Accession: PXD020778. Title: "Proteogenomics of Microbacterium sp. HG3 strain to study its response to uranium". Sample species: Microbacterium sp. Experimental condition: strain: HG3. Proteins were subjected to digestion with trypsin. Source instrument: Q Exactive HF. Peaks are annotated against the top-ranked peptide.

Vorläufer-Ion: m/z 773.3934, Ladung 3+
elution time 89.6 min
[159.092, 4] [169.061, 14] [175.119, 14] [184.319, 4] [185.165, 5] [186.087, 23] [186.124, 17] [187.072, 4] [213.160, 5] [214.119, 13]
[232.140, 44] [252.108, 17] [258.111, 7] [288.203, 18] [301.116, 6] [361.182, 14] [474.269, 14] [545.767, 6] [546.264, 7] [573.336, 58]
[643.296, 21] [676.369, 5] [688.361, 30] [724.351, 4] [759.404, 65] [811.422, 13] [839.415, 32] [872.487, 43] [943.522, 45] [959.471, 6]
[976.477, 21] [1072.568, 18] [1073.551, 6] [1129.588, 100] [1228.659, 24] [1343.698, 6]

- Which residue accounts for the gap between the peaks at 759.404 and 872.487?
  It works out to 113.083, which fits leucine or isoleucine (L/I) (residue mass 113.084).

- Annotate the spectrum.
  m/z 1129.588: y(11)
m/z 759.404: y(7)
m/z 573.336: y(5)
m/z 943.522: y(9)
m/z 232.140: y(2)
m/z 872.487: y(8)
m/z 839.415: b(7)
m/z 688.361: y(6)
m/z 1228.659: y(12)
m/z 186.087: b(2)
m/z 643.296: b(5)
m/z 976.477: b(8)
m/z 1072.568: y(10)
m/z 186.124: internal NV-CO
m/z 252.108: internal HN
m/z 175.119: y(1)
m/z 169.061: b(2)-NH3
m/z 474.269: y(4)
m/z 361.182: y(3)
m/z 214.119: internal NV
m/z 811.422: a(7)
m/z 546.264: b(9)++ iso1
m/z 258.111: internal GEA
m/z 301.116: b(3)
m/z 545.767: b(9)++
m/z 213.160: internal VL
m/z 185.165: internal VL-CO
m/z 159.092: immonium W
m/z 187.072: internal GE

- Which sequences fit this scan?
  1) GQDWRPVHNVGEALADVLEGR [99%]

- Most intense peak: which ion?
  The peak at m/z 1129.588 is y(11): the last 11 residues (GEALADVLEGR), charge 1+.

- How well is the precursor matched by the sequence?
  The error is +0.9 ppm, given a calculated m/z of 773.3927.

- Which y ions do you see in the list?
  y1, y2, y3, y4, y5, y6, y7, y8, y9, y10, y11 and y12.

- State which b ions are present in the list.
  b2, b3, b5, b7, b8 and b9.